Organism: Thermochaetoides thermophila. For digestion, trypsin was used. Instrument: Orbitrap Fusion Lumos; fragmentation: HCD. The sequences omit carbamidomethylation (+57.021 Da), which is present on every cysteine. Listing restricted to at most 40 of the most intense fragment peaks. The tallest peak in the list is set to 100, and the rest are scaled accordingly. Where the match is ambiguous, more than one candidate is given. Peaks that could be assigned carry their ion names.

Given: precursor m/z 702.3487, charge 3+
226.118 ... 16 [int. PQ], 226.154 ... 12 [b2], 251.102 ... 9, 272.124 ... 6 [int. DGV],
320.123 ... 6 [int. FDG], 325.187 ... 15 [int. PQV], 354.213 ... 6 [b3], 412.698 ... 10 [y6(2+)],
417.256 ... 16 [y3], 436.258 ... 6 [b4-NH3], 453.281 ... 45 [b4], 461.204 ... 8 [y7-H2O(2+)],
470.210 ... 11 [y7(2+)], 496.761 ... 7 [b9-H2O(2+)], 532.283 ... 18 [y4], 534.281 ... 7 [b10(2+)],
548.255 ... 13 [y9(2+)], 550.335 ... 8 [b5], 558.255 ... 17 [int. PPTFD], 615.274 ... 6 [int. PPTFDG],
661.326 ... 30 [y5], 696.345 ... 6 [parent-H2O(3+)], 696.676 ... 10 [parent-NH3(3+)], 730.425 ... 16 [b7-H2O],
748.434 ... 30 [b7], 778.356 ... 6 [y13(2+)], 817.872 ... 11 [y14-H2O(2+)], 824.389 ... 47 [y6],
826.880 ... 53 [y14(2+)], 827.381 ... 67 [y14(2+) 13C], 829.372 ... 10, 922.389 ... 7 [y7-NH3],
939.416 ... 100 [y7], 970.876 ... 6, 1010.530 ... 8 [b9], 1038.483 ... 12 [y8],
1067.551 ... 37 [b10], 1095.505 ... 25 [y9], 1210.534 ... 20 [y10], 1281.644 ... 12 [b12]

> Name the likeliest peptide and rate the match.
{"KPQVPPTFDGVDYEDNKR": "very high"}

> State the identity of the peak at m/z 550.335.
Peak m/z 550.335 -> b5: the first 5 residues (KPQVP), charge 1+.

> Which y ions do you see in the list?
y3, y4, y5, y6, y7, y8, y9, y10, y13 and y14.

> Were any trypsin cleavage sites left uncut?
The sequence shows 1: after K17.